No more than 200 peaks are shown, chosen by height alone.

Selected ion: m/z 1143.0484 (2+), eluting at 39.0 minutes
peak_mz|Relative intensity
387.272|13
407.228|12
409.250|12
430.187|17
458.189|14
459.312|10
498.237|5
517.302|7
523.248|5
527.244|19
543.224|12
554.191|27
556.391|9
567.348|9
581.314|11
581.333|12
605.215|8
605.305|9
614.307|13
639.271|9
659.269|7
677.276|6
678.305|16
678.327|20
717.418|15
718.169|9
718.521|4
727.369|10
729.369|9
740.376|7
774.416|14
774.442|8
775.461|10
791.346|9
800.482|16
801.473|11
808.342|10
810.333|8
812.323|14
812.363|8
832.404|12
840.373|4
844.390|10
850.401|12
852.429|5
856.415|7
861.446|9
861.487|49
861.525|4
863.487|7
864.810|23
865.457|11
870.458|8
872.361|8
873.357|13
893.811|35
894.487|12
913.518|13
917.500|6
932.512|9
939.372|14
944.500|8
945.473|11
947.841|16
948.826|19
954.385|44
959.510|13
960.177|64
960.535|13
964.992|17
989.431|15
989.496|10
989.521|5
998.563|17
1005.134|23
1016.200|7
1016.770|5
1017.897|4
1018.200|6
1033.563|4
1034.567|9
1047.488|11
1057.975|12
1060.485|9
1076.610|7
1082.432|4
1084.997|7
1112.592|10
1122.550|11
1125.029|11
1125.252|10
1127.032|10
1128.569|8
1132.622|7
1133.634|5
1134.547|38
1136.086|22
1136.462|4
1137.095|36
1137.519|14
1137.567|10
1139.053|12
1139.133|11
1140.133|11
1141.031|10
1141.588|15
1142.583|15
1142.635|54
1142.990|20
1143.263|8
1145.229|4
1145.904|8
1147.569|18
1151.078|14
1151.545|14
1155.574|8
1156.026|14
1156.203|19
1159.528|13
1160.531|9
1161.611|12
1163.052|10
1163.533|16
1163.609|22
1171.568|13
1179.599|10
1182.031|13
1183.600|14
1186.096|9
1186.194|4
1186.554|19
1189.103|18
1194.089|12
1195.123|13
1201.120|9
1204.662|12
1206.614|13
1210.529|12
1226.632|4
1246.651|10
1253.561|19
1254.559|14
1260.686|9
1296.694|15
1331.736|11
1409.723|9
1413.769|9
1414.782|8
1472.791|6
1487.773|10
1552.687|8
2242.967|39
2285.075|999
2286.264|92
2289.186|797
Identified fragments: y_5 517.302, y_7 717.418, y_8 774.442, y_9 861.487, y_10 932.512, y_11 1033.563, y_12 1132.622, y_14 1260.686, y_15 1331.736, b_4 554.191, b_8 954.385, b_10 1082.432, b_11-NH3 1136.462, precursor-NH3^2 1134.547, y_12 M+1 1133.634
Interpretation: NYEM(+15.99)LSEAAGAVTASGISTVAAR, toss-up
Observed mass: 2284.082 Da

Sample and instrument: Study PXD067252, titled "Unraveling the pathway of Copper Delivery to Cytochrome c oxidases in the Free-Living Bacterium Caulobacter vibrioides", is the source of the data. The sample was sourced from Caulobacter vibrioides NA1000. Conditions of this sample: strain: NA1000; material: whole cells. The sample was digested using trypsin. For these measurements the instrument was timsTOF Pro.